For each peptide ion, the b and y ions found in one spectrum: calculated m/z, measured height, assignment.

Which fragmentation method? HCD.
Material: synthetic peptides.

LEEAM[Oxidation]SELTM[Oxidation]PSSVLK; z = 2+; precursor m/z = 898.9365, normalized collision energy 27
147.113 9 y1
243.134 34 b2
260.197 15 y2
359.265 6 y3
372.177 22 b3
443.214 17 b4
446.297 7 y4
533.329 3 y5
590.249 12 b5
630.382 100 y6
677.281 9 b6
677.833 6 y12²⁺
713.352 4 y13²⁺
777.417 29 y7
777.873 6 y14²⁺
806.324 13 b7
842.394 2 y15²⁺
878.465 50 y8
919.408 8 b8
991.549 39 y9
1020.455 7 b9
1120.592 22 y10
1167.491 12 b10
1207.624 52 y11
1351.576 1 b12
1354.659 22 y12
1425.696 12 y13
1537.676 2 b14
1554.739 7 y14
1650.760 1 b15

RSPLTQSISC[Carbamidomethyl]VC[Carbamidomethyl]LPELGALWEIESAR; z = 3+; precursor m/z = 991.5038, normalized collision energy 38
175.119 49 y1
244.140 11 b2
246.156 10 y2
333.188 52 y3
341.193 5 b3
342.195 3 b6²⁺
385.711 14 b7²⁺
442.253 3 b8²⁺
454.277 23 b4
462.231 19 y4
485.769 11 b9²⁺
555.325 19 b5
575.315 47 y5
615.319 3 b11²⁺
683.383 30 b6
687.357 3 y12²⁺
695.334 4 b12²⁺
704.357 32 y6
770.416 42 b7
883.500 38 b8
890.437 57 y7
970.532 21 b9
1003.521 34 y8
1074.558 23 y9
1130.562 25 b10
1131.579 85 y10
1229.631 19 b11
1244.663 34 y11
1373.706 16 y12
1389.661 16 b12
1470.759 100 y13
1502.745 10 b13
1743.873 5 y15

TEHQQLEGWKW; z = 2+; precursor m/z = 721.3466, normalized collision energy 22
205.097 10 y1
231.098 6 b2
333.192 33 y2
368.156 18 b3
496.215 10 b4
519.271 2 y3
555.254 4 b9²⁺
576.293 16 y4
606.301 100 y9²⁺
619.302 37 b10²⁺
624.274 10 b5
670.823 3 y10²⁺
705.336 12 y5
737.358 15 b6
818.420 6 y6
866.400 28 b7
923.422 14 b8
946.478 12 y7
1074.537 19 y8
1109.501 72 b9
1211.596 8 y9
1237.596 8 b10

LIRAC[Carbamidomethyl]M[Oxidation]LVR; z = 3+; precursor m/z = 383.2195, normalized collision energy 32
175.119 100 y1
192.142 4 b3²⁺
227.175 5 b2
274.187 47 y2
307.676 4 b5²⁺
383.277 35 b3
387.271 52 y3
454.314 9 b4
461.241 43 y7²⁺
517.784 66 y8²⁺
534.307 8 y4
614.344 31 b5
761.380 8 b6
765.375 6 y6

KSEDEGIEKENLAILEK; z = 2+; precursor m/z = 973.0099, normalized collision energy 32
147.113 34 y1
216.134 8 b2
276.155 45 y2
345.177 13 b3
389.239 100 y3
460.204 43 b4
502.324 40 y4
573.270 3 b10²⁺
573.361 25 y5
589.246 22 b5
630.291 11 b11²⁺
646.268 10 b6
678.890 3 y12²⁺
686.833 12 b12²⁺
722.352 33 b13²⁺
759.352 47 b7
778.894 43 b14²⁺
800.488 14 y7
800.925 6 y14²⁺
835.436 18 b15²⁺
865.446 8 y15²⁺
888.395 34 b8
899.957 14 b16²⁺
908.962 22 y16²⁺
929.530 17 y8
1016.490 13 b9
1057.625 22 y9
1145.532 9 b10
1186.668 34 y10
1259.575 9 b11
1299.752 5 y11
1356.773 20 y12
1372.659 15 b12
1443.696 19 b13
1485.816 14 y13
1556.780 24 b14
1600.843 7 y14
1669.864 8 b15
1798.907 2 b16
1816.917 5 y16

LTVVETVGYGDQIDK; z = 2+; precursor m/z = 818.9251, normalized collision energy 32
147.113 11 y1
215.139 46 b2
262.140 15 y2
314.207 16 b3
375.224 11 y3
413.276 10 b4
503.282 22 y4
542.318 4 b5
618.309 9 y5
643.366 3 b6
675.331 36 y6
742.435 1 b7
838.394 23 y7
895.416 100 y8
994.484 35 y9
1095.532 43 y10
1224.574 47 y11
1323.643 27 y12
1422.711 8 y13
1523.759 1 y14

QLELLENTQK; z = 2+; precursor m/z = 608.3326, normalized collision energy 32
147.113 15 y1
242.150 23 b2
275.171 14 y2
366.698 3 y6²⁺
371.193 20 b3
376.219 24 y3
423.240 2 y7²⁺
484.277 4 b4
490.262 42 y4
619.305 86 y5
732.389 100 y6
845.473 56 y7
974.515 72 y8
1069.552 2 b9
1087.599 9 y9

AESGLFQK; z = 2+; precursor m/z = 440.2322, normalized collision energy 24
147.113 15 y1
201.087 43 b2
268.166 3 y4²⁺
275.171 5 y2
288.119 4 b3
340.192 3 y6²⁺
422.240 13 y3
535.324 4 y4
592.345 12 y5
679.377 100 y6
808.420 5 y7

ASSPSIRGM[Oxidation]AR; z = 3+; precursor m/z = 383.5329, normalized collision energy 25
159.076 14 b2
175.119 3 y1
303.661 1 y5²⁺
360.203 5 y6²⁺
403.719 20 y7²⁺
452.245 83 y8²⁺
495.761 100 y9²⁺
539.277 68 y10²⁺

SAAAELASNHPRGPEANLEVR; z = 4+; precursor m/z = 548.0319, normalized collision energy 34
159.076 100 b2
175.119 30 y1
230.114 28 b3
274.187 40 y2
301.151 4 b4
403.230 5 y3
525.938 10 y14³⁺
543.277 10 b6
549.617 26 y15³⁺
587.311 38 y16³⁺
596.299 9 b18³⁺
603.305 5 b12²⁺
619.336 82 y11²⁺
630.326 20 y17³⁺
639.313 8 b19³⁺
654.005 19 y18³⁺
677.684 12 y19³⁺
687.865 25 y12²⁺
744.887 20 y13²⁺
788.403 68 y14²⁺
815.389 13 b9
823.922 96 y15²⁺
880.464 51 y16²⁺
944.985 17 y17²⁺